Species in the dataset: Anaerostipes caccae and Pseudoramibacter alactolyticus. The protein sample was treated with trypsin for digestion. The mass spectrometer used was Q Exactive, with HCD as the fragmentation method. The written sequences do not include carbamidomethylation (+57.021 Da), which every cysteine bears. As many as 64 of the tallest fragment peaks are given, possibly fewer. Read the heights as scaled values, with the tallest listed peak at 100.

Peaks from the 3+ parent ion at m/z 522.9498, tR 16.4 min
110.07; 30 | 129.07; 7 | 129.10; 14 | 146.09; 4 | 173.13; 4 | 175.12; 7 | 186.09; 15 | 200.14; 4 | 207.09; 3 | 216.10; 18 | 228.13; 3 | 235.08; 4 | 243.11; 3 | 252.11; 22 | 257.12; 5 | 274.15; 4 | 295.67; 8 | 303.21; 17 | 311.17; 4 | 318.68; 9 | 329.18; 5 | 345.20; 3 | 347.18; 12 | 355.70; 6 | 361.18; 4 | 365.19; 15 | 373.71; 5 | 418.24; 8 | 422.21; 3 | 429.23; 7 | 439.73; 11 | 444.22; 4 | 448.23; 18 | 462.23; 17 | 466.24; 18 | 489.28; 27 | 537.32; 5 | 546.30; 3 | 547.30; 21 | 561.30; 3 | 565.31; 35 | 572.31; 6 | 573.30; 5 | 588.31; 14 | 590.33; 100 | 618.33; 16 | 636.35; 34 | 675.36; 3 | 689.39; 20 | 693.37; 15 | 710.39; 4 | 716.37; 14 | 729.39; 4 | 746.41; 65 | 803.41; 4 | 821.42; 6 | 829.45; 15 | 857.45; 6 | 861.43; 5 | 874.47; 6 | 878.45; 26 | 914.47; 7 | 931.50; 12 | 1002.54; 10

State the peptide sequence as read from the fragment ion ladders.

From precursor m/z 522.9498 and charge 3+, the neutral mass comes to 1565.828 Da.

y-ion ladder, read starting at the C-terminus, from H2O plus a proton (19.018):
y2 303.21: +284.19 = a gap that may be K + R (this step gives no order)
y3 418.24: +115.03 = D
y4 489.28: +71.04 = A
y5 590.33: +101.05 = T
y6 689.39: +99.06 = V
y7 746.41: +57.02 = G
y8 874.47: +128.06 = Q
y9 931.50: +57.03 = G
y10 1002.54: +71.04 = A
What remains between the final y ion and the whole peptide (MH+)? 564.29 = unidentified residues

b-ion ladder, read starting at the N-terminus, from a single proton (1.007):
b2 252.11: +251.10 = a gap that may be H + N (this step gives no order)
b3 365.19: +113.08 = L/I
b4 466.24: +101.05 = T
b5 565.31: +99.07 = V
b6 636.35: +71.04 = A
b7 693.37: +57.02 = G
b8 821.42: +128.05 = Q
b9 878.45: +57.03 = G

From these steps alone: [251.10]LTVAGQGVTAD[284.19]. Mass does not tell L from I, so L stands for either.

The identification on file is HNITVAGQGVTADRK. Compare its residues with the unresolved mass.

- HN: calculated 251.102, observed 251.10
- RK: calculated 284.196, observed 284.19
Total: 1565.827 Da calculated, 1565.828 Da from the precursor.

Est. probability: 99%
Marked peaks:
mz,ion
110.07,imm. H
129.07,internal AG
129.10,y(1)-H2O
186.09,internal GQ
200.14,internal NI-CO
228.13,internal NI
235.08,b(2)-NH3
243.11,internal GQG
252.11,b(2)
257.12,internal AGQ
274.15,b(5)-H2O++
295.67,y(5)++
303.21,y(2)
311.17,internal NIT-H2O
318.68,b(6)++
329.18,internal NIT
345.20,y(6)++
347.18,b(7)++
365.19,b(3)
373.71,y(7)++
418.24,y(3)
429.23,y(8)-NH3++
439.73,b(9)++
444.22,internal TADR
448.23,b(4)-H2O
466.24,b(4)
489.28,y(4)
537.32,a(5)
547.30,b(5)-H2O
565.31,b(5)
572.31,y(5)-H2O
573.30,y(5)-NH3
590.33,y(5)
618.33,b(6)-H2O
636.35,b(6)
675.36,b(7)-H2O
689.39,y(6)
693.37,b(7)
729.39,y(7)-NH3
746.41,y(7)
803.41,b(8)-H2O
821.42,b(8)
857.45,y(8)-NH3
861.43,b(9)-NH3
874.47,y(8)
878.45,b(9)
914.47,y(9)-NH3
931.50,y(9)
1002.54,y(10)